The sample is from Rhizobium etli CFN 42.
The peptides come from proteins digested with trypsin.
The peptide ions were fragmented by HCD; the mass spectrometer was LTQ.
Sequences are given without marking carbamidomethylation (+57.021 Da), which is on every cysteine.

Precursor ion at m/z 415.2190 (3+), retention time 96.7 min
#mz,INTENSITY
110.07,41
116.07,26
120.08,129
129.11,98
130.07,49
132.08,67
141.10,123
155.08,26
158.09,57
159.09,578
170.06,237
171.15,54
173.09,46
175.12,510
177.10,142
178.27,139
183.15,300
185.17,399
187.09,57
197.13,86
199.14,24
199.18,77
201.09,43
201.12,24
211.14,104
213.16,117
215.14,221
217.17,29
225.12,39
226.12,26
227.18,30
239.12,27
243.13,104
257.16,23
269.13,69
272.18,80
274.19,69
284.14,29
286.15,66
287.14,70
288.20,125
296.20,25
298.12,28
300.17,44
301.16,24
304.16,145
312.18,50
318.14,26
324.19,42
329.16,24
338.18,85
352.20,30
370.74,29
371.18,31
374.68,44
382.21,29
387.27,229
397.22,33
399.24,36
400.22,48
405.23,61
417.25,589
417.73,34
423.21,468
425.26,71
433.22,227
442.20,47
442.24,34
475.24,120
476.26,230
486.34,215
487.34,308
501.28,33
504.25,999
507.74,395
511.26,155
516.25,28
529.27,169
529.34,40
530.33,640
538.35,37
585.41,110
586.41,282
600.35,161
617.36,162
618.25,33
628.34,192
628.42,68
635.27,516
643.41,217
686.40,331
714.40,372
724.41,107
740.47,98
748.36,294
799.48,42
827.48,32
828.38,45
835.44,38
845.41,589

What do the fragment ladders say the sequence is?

The precursor sits at m/z 415.2190 with charge 3+, so the neutral mass is 1242.635 Da.

The y series is read from the C-terminus and starts from water plus a proton (19.018):
y1 175.12: +156.10 = R
y2 338.18: +163.06 = Y
y3 475.24: +137.06 = H
y4 635.27: +160.03 = C(+57.02)
y5 748.36: +113.09 = L/I
y6 845.41: +97.05 = P
Subtract the last y ion from the whole peptide (MH+): 398.23 = an unread stretch

b series, read from the N-terminus, beginning at a proton (1.007):
b2 213.16: +212.15 = maybe L/I + V; order not shown
b3 399.24: +186.08 = W

These singly charged ions give only part of the sequence: <gap 212.15>WPLCHYR. Leu and Ile weigh the same, so both are written L.

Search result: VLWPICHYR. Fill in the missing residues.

212.15: VL, 212.152 by calculation
Total: 1242.633 Da calculated, 1242.635 Da from the precursor.

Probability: 0.99
What each peak is: 110.07 imm(H), 158.09 y(1)-NH3, 159.09 imm(W), 175.12 y(1), 185.17 a(2), 213.16 b(2), 318.14 y(4)^2, 338.18 y(2), 371.18 int. PIC, 374.68 y(5)^2, 397.22 int. LWP, 399.24 b(3), 423.21 y(6)^2, 475.24 y(3), 507.74 y(7)-NH3^2, 516.25 y(7)^2, 618.25 y(4)-NH3, 635.27 y(4), 748.36 y(5), 828.38 y(6)-NH3, 845.41 y(6)
Further peaks fit a co-eluting peptide: REFAPLIIER (3+, m/z 415.24): 286.15 b(2), 304.16 y(2), 417.25 y(3), 433.22 b(3), 504.25 b(4), 530.33 y(4), 643.41 y(5), 714.40 b(6), 740.47 y(6), 827.48 b(7)